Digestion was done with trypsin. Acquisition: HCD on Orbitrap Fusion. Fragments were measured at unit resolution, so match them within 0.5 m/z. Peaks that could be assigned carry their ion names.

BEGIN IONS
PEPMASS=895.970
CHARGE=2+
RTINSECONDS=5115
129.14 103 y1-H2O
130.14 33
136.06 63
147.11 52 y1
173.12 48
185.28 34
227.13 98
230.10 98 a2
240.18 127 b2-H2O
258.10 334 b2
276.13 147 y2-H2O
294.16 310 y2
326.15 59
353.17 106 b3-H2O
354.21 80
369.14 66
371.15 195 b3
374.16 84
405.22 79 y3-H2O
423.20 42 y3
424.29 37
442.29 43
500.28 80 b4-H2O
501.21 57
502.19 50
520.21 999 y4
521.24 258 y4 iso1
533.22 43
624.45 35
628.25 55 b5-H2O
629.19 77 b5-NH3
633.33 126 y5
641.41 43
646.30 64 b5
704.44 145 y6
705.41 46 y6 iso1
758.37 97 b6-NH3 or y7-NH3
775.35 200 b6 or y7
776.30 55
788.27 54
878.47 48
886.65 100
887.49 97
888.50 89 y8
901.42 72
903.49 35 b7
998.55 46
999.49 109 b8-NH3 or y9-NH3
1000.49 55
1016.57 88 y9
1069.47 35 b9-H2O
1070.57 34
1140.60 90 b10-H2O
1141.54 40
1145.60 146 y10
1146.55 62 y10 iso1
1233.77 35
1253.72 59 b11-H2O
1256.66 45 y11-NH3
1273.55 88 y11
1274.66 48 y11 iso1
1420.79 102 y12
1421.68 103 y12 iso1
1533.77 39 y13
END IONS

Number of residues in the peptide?
The peptide is 15 residues long.

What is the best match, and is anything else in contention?
QEIFQEQLAAIPEFK
How sure: 99%

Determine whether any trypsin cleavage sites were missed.
The peptide contains none.